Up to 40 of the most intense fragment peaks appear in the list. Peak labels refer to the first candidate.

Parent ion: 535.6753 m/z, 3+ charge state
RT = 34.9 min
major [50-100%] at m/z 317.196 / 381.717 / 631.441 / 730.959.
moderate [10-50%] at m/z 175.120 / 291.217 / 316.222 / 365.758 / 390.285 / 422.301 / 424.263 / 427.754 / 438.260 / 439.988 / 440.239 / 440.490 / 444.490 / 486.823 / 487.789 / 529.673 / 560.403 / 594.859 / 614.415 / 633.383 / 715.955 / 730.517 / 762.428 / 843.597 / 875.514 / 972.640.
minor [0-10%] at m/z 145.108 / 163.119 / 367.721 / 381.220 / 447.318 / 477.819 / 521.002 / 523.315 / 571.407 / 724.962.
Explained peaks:
mz,ion
175.12,y1
447.32,y2
560.40,y3
631.44,y4
316.22,y4++
365.76,y5++
843.60,y6
422.30,y6++
972.64,y7
486.82,y7++
594.86,y9++
633.38,b3
317.20,b3++
762.43,b4
381.72,b4++
875.51,b5
438.26,b5++
523.32,b7++
715.96,b9++
614.42,y4-NH3
477.82,y7-H2O++
529.67,precursor-H2O+++
145.11,tag ion
Top candidate: (itraq4)-K(itraq4)TDEIVALK(itraq4)R
Est. probability: 0.99
Molecular formula: C63[13C]9H129N18[15N]3O19
Theoretical neutral mass: 1603.9987 Da
Precursor error: +3.4 ppm
Matched intensity: 65%
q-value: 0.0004

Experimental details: The material is from Homo sapiens. Sample conditions: strain: HCT116; material: cells; health: colorectal cancer; itraq mix: metastatic clone (116, 117) vs non-metastatic parent clone (114, 115). Protease for the digest: trypsin. Instrument of acquisition: LTQ Orbitrap Velos.